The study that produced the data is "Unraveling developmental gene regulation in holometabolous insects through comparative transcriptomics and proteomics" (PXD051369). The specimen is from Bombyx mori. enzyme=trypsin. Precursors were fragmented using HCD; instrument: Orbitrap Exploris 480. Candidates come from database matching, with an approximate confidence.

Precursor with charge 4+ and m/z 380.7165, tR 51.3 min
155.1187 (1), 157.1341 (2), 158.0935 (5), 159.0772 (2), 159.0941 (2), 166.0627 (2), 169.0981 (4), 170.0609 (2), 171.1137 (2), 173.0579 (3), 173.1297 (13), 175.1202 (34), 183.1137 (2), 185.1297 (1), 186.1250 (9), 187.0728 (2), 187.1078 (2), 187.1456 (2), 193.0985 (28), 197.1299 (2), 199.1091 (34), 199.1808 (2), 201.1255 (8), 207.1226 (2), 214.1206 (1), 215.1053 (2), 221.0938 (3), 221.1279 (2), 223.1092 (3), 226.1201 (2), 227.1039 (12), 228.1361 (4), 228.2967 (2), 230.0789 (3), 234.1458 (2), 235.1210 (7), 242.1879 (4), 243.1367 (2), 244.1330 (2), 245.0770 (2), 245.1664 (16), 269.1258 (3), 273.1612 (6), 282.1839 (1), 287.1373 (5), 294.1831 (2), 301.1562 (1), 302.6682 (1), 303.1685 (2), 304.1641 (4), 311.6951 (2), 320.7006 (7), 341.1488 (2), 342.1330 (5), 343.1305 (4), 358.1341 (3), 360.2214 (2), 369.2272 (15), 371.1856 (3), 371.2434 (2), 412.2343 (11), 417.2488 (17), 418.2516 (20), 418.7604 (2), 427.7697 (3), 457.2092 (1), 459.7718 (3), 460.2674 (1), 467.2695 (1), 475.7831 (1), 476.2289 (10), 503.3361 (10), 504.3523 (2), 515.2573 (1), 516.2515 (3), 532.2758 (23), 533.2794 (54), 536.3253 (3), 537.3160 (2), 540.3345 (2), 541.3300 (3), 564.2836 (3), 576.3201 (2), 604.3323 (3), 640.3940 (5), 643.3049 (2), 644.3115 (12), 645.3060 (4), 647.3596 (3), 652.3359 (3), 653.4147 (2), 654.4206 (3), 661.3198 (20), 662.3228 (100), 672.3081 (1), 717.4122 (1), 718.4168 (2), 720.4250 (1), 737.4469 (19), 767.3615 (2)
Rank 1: GAVDGGLNVPHSIKR
Certainty: 0.99
Competing matches: none
Elemental formula: C65H110N22O20
Calculated mass: 1518.8267 Da
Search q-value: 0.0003
From protein: Large ribosomal subunit protein uL18 (RpL5, O76190)
Location: 165-179
Protein's organism: Bombyx mori
Assignments:
158.0935  y(1)-NH3
175.1202  y(1)
228.1361  b(3)
311.6951  y(5)-H2O++
320.7006  y(5)++
360.2214  y(6)-H2O++
369.2272  y(6)++
418.7604  y(7)++
457.2092  b(6)
467.2695  y(8)-NH3++
475.7831  y(8)++
503.3361  y(4)
640.3940  y(5)
720.4250  y(6)-NH3
737.4469  y(6)